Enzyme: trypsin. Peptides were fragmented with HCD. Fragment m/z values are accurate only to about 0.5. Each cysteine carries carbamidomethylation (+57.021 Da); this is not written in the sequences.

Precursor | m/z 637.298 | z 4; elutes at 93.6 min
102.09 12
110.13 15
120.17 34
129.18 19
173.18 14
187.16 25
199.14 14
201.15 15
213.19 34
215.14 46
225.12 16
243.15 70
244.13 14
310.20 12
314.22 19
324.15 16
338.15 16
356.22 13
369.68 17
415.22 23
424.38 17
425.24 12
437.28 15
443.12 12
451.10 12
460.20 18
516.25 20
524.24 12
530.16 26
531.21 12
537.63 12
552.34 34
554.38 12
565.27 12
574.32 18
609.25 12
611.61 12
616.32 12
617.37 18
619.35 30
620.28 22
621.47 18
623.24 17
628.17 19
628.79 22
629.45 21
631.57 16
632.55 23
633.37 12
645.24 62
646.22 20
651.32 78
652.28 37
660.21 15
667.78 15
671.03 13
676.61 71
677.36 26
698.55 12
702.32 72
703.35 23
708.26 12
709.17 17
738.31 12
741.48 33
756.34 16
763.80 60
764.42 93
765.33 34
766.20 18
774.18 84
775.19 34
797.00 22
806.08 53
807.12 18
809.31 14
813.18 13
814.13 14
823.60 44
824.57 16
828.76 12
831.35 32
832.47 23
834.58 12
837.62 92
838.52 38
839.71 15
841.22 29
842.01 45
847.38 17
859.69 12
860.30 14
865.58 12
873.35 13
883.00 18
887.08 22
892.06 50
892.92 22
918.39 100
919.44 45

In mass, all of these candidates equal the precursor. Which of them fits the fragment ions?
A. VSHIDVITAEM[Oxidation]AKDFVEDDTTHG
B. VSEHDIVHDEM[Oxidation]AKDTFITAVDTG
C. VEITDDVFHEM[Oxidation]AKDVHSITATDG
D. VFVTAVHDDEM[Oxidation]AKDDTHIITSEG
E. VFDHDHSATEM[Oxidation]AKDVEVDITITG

VSHIDVITAEM[Oxidation]AKDFVEDDTTHG (A). Per candidate, the matched b and y ions number 25 for A, 10 for B, 10 for C, 6 for D and 5 for E.

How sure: almost certain
Peak assignments: 110.13 -> imm H, 120.17 -> imm F, 187.16 -> b2+, 213.19 -> y2+, 314.22 -> y3+, 324.15 -> b3+, 415.22 -> y4+, 437.28 -> b4+, 530.16 -> y5+, 531.21 -> y5+ iso1, 552.34 -> b5+, 645.24 -> y6+, 646.22 -> y6+ iso1, 651.32 -> b6+, 652.28 -> b6+ iso1, 667.78 -> y12++, 741.48 -> y13++, 763.80 -> b14++, 764.42 -> b7+, 765.33 -> b7+ iso1, 774.18 -> y7+, 775.19 -> y7+ iso1, 806.08 -> y14++, 837.62 -> b15++, 873.35 -> y8+, 887.08 -> b16++, 892.06 -> y16++